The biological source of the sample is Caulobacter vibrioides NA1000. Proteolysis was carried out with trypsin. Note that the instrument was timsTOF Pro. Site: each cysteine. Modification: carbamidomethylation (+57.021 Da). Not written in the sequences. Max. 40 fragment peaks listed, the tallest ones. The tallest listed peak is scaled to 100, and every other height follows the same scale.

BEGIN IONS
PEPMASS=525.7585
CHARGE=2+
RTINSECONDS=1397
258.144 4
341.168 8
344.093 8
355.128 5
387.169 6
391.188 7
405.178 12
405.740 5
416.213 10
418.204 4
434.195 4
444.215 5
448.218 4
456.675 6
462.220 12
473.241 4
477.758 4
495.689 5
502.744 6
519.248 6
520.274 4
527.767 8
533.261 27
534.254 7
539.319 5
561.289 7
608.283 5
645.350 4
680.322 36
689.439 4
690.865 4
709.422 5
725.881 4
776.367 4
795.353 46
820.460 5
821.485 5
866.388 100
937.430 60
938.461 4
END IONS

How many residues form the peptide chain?
10 residues.

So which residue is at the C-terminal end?
The residue is lysine (K).

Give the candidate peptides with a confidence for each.
LAADFAADEK
How sure: 0.99

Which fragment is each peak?
391.19 -> y3 +DEK | 462.22 -> y4 +A | 533.26 -> y5 +A | 680.32 -> y6 +F | 795.35 -> y7 +D | 866.39 -> y8 +A | 937.43 -> y9 +A | 258.14 -> y2-H2O | 444.22 -> y4-H2O | 405.18 -> int(AADF)

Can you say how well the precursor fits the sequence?
By calculation the m/z is 525.7587, which means an error of -0.5 ppm.

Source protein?
tRNA-2-methylthio-N(6)-dimethylallyladenosine synthase (miaB, A0A0H3C5U7), residues 133 to 142.